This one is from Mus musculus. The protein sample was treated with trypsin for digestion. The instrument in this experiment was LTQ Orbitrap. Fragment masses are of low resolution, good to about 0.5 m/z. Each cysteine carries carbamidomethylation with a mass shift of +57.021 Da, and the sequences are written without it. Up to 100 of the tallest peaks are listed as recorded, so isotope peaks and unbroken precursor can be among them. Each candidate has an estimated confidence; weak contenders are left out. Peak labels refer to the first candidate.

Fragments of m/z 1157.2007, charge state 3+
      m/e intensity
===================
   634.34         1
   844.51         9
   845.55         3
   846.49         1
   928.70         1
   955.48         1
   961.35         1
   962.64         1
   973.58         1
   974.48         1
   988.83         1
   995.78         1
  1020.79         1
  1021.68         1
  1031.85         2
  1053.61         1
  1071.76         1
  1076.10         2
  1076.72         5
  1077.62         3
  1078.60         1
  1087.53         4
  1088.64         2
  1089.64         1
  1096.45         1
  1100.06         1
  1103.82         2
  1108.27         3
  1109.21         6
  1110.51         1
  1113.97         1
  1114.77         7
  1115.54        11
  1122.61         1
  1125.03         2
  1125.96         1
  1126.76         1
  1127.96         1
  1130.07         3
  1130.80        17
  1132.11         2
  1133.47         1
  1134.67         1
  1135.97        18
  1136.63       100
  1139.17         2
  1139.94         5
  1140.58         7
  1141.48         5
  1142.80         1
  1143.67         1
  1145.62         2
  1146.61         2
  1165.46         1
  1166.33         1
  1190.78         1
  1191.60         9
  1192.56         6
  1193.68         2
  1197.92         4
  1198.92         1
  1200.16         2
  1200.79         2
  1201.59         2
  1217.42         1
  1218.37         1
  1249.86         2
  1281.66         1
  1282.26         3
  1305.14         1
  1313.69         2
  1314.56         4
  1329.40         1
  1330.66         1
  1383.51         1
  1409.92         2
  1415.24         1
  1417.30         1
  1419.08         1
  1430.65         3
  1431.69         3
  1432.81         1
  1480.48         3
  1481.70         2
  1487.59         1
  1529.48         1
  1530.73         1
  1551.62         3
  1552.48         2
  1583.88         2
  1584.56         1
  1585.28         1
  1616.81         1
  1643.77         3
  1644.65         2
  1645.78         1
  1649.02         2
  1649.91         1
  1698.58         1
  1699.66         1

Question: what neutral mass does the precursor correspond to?
3468.580 Da, where the mass equals 3 times (m/z − 1.00728).

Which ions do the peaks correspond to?
844.51 = y7 | 845.55 = y7 isotope | 1087.53 = y9 | 1088.64 = y9 isotope | 1135.97 = b20^2+ | 1139.94 = y20^2+ | 1191.60 = b10 | 1192.56 = b10 isotope | 1200.79 = y10 | 1201.59 = y10 isotope | 1430.65 = y12 | 1431.69 = y12 isotope | 1480.48 = b13 | 1551.62 = b14 | 1552.48 = b14 isotope | 1643.77 = y14 | 1644.65 = y14 isotope

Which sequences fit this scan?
{"LAEQAERYDDM(ox)AAAM(ox)KNVTELNEPLSNEER": 0.99}